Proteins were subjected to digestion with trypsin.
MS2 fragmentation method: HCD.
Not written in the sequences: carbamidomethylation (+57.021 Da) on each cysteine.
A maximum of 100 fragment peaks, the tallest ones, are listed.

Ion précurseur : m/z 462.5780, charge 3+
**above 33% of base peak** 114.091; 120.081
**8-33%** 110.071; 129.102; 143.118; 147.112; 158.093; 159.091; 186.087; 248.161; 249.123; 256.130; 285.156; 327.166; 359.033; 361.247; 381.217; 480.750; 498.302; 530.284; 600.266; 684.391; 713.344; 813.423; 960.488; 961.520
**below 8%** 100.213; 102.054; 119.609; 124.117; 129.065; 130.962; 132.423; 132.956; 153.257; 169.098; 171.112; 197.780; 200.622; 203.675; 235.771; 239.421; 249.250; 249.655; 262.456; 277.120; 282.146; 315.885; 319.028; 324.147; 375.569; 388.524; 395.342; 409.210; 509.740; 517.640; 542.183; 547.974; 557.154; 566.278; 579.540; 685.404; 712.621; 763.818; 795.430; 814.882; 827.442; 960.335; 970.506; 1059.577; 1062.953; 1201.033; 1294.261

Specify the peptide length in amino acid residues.
11 amino acid residues.

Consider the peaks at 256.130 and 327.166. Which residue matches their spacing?
A difference of 71.036 is observed; it matches alanine (A), residue mass 71.037.

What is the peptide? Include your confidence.
[Acetyl]-VNAVFEWHITK (99%)

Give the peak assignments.
a1	114.091
Imm-F	120.081
y7	960.488
AV-28 internal	143.118
y7^2+	480.750
NA internal	186.087
y4	498.302
b3	327.166
y6	813.423
Imm-W	159.091
NA-28 internal	158.093
y2	248.161
y5	684.391
y3	361.247
Imm-H	110.071
b2	256.130
y1-18	129.102
FE-28 internal	249.123
y1	147.112
NAV internal	285.156
y8^2+	530.284
WH internal	324.147
Imm-E	102.054
FE internal	277.120
AV internal	171.112
y8	1059.577
b4-17	409.210
y4^2+	249.655

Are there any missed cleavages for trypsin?
No site was missed.

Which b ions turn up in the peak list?
b2 and b3.

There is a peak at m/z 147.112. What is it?
The signal at m/z 147.112 corresponds to y1, namely the last residue (K), charge 1+.

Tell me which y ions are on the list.
y1, y2, y3, y4, y5, y6, y7 and y8.